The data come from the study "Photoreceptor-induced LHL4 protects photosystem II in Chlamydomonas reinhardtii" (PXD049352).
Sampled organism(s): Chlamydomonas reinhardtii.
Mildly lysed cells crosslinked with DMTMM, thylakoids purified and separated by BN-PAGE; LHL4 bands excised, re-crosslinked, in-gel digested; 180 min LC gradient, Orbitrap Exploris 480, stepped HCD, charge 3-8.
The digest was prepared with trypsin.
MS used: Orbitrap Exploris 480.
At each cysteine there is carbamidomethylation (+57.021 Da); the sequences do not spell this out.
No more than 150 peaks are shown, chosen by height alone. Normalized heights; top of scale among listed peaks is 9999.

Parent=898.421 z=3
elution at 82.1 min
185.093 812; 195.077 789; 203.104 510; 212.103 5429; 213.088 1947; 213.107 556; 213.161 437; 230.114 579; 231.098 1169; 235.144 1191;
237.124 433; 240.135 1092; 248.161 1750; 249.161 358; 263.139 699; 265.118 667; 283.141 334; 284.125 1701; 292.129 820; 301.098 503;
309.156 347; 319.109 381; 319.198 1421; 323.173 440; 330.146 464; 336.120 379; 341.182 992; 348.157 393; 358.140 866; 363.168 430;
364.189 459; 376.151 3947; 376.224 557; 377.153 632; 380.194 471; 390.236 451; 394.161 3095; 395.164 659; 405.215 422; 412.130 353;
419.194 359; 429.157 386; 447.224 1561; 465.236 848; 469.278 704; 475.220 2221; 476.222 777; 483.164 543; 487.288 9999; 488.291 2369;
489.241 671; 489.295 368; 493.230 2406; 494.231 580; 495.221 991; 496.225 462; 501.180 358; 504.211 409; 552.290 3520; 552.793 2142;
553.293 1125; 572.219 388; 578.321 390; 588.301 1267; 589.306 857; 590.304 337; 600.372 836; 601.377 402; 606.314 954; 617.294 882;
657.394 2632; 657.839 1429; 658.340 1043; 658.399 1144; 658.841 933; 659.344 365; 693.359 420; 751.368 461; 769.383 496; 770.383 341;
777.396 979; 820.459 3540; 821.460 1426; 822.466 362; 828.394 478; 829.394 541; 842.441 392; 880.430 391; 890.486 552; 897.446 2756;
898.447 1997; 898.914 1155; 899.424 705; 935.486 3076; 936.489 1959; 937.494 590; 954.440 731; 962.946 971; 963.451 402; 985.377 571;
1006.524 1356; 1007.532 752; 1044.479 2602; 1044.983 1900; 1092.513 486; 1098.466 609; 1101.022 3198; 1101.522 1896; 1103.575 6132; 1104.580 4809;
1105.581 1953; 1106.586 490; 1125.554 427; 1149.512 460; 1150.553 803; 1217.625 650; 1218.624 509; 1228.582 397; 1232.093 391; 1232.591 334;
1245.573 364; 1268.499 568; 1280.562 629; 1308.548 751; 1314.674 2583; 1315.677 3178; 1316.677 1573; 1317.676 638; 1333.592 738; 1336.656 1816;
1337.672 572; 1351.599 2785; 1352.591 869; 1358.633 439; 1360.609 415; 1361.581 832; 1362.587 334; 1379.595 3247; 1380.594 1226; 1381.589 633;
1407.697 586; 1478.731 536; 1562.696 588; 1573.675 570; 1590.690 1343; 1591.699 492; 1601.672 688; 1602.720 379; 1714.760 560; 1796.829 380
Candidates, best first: unidentified